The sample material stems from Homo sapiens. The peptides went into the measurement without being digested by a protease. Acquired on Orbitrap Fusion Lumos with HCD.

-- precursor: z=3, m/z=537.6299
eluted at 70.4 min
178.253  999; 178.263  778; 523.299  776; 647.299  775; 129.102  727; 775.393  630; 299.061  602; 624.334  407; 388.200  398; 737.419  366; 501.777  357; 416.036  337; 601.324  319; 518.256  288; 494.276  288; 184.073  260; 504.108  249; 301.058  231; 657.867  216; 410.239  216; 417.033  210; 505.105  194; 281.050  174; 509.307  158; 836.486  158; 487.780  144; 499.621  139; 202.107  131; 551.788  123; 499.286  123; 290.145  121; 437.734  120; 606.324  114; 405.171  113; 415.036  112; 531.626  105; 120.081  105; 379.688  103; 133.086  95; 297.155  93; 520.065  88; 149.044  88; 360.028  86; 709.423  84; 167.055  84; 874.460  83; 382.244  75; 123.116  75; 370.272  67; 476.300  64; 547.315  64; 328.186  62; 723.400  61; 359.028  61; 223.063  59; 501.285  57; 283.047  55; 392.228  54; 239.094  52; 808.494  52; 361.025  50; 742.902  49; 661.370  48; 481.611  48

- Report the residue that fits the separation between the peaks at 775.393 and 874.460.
  Between the peaks lies a gap of 99.067, matching valine (V), for which the residue mass is 99.068.

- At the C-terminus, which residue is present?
  Aspartate, i.e. D.

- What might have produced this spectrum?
  #1 [-17.0265]-QGKIVDLVKELDRD (99%)

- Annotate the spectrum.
  290.145 = y2, 297.155 = b3, 328.186 = internal IVD, 379.688 = y6-NH3²⁺, 382.244 = a4, 388.200 = y6²⁺, 392.228 = b4-H2O, 405.171 = y3, 410.239 = b4, 437.734 = y7²⁺, 481.611 = y12³⁺, 494.276 = y8²⁺, 509.307 = b5, 518.256 = y4, 531.626 = prec-H2O³⁺, 547.315 = b10²⁺, 551.788 = y9²⁺, 601.324 = y10²⁺, 606.324 = b6-H2O, 624.334 = b6, 647.299 = y5, 657.867 = y11²⁺, 661.370 = b12²⁺, 709.423 = a7, 737.419 = b7, 775.393 = y6, 808.494 = a8, 836.486 = b8, 874.460 = y7